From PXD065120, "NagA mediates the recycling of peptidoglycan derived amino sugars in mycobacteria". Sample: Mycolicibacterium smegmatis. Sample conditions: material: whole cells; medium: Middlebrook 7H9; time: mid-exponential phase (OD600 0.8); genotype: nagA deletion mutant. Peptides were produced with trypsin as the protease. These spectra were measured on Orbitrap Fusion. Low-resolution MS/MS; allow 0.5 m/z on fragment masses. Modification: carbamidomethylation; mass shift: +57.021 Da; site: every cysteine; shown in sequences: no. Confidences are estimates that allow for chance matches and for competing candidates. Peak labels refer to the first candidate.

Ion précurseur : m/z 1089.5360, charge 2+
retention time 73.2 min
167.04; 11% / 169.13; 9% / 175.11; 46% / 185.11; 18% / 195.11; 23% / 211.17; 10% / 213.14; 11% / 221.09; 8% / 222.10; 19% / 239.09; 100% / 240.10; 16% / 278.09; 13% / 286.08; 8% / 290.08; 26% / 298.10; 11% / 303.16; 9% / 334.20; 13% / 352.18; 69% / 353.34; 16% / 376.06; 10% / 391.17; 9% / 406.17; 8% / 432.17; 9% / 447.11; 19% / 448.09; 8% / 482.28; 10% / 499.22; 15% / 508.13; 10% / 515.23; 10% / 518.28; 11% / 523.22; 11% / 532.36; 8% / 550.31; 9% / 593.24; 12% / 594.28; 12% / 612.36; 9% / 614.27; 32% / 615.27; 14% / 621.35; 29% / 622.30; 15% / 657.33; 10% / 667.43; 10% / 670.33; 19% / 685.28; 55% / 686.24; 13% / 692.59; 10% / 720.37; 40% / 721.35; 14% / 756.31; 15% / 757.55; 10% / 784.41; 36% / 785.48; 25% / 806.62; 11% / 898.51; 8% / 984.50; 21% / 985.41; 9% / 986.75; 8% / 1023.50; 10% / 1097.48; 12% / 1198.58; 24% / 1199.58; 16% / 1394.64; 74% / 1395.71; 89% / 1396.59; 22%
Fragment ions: 175.11 (y1) | 523.22 (y5) | 670.33 (y6) | 984.50 (y9) | 1097.48 (y10) | 1198.58 (y11) | 1394.64 (y13) | 239.09 (b2) | 352.18 (b3) | 499.22 (b4) | 614.27 (b5) | 685.28 (b6) | 784.41 (b7) | 391.17 (y3-H2O) | 221.09 (b2-H2O) | 334.20 (b3-H2O) | 211.17 (a2) | 657.33 (a6) | 756.31 (a7) | 353.34 (b3 isotope) | 615.27 (b5 isotope) | 686.24 (b6 isotope) | 985.41 (y9 isotope) | 1199.58 (y11 isotope)
Leading candidate: THLM(ox)DAVPVTLGQEFGGYAR [0.99]
Error: -0.0 ppm
Backbone bonds with an ion: 12 of 19
Source protein: Fumarate hydratase class II (fumC, A0R2U8)